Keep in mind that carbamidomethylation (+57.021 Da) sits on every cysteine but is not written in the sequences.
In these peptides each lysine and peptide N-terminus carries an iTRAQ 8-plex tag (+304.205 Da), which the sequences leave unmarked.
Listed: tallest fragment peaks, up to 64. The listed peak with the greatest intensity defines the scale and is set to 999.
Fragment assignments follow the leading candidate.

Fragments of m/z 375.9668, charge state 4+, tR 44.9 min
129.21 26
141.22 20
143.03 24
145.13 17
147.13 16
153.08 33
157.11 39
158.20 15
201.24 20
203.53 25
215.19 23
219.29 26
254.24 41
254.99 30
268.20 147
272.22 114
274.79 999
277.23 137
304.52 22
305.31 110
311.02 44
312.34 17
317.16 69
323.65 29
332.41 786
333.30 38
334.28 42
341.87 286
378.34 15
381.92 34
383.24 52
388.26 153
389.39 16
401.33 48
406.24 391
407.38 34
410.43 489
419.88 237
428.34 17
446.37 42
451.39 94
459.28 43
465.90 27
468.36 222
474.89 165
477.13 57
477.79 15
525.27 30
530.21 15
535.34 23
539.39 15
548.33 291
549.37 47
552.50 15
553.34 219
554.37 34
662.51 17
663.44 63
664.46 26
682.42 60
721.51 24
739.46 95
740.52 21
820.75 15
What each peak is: 451.39 [y1], 274.79 [y2^2], 663.44 [y3], 332.41 [y3^2], 381.92 [y4^2], 410.43 [y5^2], 474.89 [y6^2], 406.24 [b1], 553.34 [b2], 277.23 [b2^2], 682.42 [b3], 341.87 [b3^2], 739.46 [b4], 419.88 [b5^2], 535.34 [b2-18], 468.36 [b6-18^2], 548.33 [y2 or y7^2], 407.38 [b1 iso1], 554.37 [b2 iso1], 740.52 [b4 iso1]
Shortlist:
1. TFEGVDPK (firm)
Mods: only the fixed ones
Molecular formula: C54[13C]14H109N15[15N]2O20
Share of listed intensity explained: 74%
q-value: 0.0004
Protein match: Rab GDP dissociation inhibitor beta (Gdi2, P50399)
Precursor neutral mass: 1499.838 Da

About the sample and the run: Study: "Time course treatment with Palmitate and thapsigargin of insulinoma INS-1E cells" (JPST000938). Source organism: Rattus rattus. The sample: material: INS-1E insulinoma cells; strain: INS-1E. The peptides come from proteins digested with trypsin. Fragment spectra were generated by CID and measured on LTQ Orbitrap Velos. Fragment tolerance: 0.5 m/z.